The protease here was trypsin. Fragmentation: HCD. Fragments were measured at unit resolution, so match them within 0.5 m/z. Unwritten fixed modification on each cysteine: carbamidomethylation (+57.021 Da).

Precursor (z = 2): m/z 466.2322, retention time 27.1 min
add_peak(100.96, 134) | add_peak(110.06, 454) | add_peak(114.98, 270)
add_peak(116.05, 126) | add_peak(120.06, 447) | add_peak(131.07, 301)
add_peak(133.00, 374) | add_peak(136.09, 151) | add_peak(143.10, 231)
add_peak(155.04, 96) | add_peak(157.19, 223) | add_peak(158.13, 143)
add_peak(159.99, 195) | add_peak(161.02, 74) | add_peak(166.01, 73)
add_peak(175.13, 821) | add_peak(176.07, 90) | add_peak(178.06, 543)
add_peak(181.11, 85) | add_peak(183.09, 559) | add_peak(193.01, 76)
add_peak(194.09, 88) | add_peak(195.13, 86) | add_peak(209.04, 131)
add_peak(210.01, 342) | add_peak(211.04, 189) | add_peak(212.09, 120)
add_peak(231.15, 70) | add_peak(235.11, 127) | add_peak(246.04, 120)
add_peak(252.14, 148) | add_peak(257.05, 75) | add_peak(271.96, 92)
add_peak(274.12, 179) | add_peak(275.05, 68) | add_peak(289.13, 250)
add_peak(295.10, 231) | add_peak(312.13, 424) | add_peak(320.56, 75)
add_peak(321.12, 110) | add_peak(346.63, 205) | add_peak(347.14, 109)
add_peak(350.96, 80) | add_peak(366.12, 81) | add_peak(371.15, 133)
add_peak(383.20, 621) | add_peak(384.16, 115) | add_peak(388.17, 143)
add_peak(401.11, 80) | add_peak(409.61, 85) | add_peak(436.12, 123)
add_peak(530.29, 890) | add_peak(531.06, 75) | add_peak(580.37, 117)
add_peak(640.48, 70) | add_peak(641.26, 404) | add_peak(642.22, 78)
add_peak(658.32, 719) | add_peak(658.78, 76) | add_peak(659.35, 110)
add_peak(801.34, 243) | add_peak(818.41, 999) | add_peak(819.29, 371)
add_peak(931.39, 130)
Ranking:
  ICQFAHR [high]
Formula: C40H62N14O10S | Calculated mass: 930.4494 Da | Intensity explained: 46% | Measured neutral mass: 930.450 Da | Cleavage: one end was not made by the enzyme | Residues whose order the peaks leave open: none
Fragment annotation:
mz,ion
175.13,y1
312.13,y2
383.20,y3
530.29,y4
658.32,y5
818.41,y6
274.12,b2
157.19,y1-H2O
640.48,y5-H2O
801.34,y6-NH3
246.04,a2
110.06,immonium H
120.06,immonium F
819.29,y6 M+1